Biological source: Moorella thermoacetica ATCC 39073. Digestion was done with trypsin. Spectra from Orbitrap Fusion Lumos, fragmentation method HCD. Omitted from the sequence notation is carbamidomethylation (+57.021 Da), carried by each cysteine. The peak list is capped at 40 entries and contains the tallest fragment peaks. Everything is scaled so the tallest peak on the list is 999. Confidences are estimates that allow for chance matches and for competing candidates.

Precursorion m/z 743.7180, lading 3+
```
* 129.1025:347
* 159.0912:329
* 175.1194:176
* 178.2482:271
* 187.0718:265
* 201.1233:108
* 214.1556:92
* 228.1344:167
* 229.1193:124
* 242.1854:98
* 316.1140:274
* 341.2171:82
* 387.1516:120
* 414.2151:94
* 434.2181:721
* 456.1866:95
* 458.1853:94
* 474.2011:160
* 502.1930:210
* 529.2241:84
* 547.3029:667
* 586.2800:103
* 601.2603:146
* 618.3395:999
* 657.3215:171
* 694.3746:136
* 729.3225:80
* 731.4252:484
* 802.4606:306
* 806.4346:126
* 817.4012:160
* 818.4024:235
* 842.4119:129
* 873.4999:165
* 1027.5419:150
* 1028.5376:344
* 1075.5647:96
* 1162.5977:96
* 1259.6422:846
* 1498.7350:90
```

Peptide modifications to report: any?
None.

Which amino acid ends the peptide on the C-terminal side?
R, that is, arginine.

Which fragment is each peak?
159.0912 (immonium W), 175.1194 (y_1), 187.0718 (b_2), 228.1344 (int VQ), 242.1854 (int LK), 316.1140 (b_3), 341.2171 (int VQL), 387.1516 (int PSSD), 414.2151 (int WVQ), 434.2181 (y_4), 474.2011 (a_4), 502.1930 (b_4), 529.2241 (int PSSDAA), 547.3029 (y_5), 601.2603 (b_5), 618.3395 (y_6), 694.3746 (y_14²⁺), 729.3225 (b_6), 731.4252 (y_7), 802.4606 (y_8), 806.4346 (y_16-NH3²⁺), 842.4119 (b_7), 873.4999 (y_9), 1075.5647 (y_11), 1162.5977 (y_12), 1259.6422 (y_13), 1498.7350 (b_14)

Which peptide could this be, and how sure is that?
{"ADEWVQLKPSSDAALALGMAR": "99%"}

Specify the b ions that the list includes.
b2, b3, b4, b5, b6, b7 and b14.

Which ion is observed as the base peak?
The identity of the m/z 618.3395 peak is y_6: the last 6 residues (ALGMAR), charge 1+.

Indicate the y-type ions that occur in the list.
y1, y4, y5, y6, y7, y8, y9, y11, y12, y13 and y14.

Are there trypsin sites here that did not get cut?
There are none.